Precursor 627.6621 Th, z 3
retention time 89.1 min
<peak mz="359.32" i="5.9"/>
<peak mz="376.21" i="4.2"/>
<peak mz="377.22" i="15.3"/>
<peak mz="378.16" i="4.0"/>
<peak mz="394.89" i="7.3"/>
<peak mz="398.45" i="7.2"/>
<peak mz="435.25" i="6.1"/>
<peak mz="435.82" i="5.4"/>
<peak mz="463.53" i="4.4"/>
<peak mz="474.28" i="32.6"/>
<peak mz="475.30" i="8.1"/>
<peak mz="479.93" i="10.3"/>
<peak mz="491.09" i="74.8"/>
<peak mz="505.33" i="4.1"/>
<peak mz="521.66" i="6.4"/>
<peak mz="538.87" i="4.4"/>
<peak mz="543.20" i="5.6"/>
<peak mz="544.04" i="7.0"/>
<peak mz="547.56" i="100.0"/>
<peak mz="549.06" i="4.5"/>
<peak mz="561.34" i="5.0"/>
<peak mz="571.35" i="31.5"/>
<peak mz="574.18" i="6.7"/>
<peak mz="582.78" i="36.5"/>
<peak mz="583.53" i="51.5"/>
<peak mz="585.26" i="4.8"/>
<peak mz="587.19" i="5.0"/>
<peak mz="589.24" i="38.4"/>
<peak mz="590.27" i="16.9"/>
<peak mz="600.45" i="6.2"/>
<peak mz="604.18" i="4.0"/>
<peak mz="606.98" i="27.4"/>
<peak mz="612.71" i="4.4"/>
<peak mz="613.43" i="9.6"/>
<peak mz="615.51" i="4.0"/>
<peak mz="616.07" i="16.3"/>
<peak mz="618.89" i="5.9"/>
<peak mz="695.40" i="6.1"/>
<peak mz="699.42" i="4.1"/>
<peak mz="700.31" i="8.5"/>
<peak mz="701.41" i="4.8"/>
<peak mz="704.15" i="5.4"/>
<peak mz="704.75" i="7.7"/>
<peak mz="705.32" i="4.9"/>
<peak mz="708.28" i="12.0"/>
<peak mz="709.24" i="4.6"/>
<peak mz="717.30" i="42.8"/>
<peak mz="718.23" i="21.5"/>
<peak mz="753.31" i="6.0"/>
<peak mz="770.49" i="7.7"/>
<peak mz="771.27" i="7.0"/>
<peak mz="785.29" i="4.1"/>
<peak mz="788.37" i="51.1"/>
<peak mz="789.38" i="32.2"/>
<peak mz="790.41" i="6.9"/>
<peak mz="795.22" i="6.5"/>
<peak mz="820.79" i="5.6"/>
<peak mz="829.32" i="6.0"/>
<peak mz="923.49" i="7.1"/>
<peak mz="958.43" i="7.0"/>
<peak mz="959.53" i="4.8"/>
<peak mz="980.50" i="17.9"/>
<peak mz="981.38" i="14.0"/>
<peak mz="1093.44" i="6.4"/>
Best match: (+229.16)-FPSFSQGLAQDPTTR
Estimated confidence: 99%
Molecular formula: C81[13C]4H130N21[15N]O26
Monoisotopic mass: 1879.9631 Da
Matched intensity: 62%
Bond coverage: 7 of 14
Precursor neutral mass: 1879.964 Da
Fragment ions: y(3) or b(1) (377.22); y(4) or b(2) (474.28); y(9)^2 (479.93); b(7)^2 (491.09); b(8)^2 (547.56); b(3) (561.34); b(9)^2 (582.78); y(5) (589.24); y(5)+i (590.27); y(6)-NH3 (700.31); y(6)-NH3+i (701.41); b(4) (708.28); b(4)+i (709.24); y(6) (717.30); y(6)+i (718.23); y(7) (788.37); y(7)+i (789.38); b(6) (923.49); y(9) (958.43); y(9)+i (959.53); b(7) (980.50); b(7)+i (981.38)

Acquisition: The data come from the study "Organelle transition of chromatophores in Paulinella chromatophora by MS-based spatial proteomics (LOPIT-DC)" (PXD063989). Sample from Paulinella chromatophora. Experimental condition: material: cells; channels: 10 differential centrifugation fractions plus whole cell lysate. Proteins were cut into peptides with trypsin. The peptide ions were fragmented by CID; the mass spectrometer was Orbitrap Fusion Lumos. MS2 resolution: low (0.5 m/z tolerance).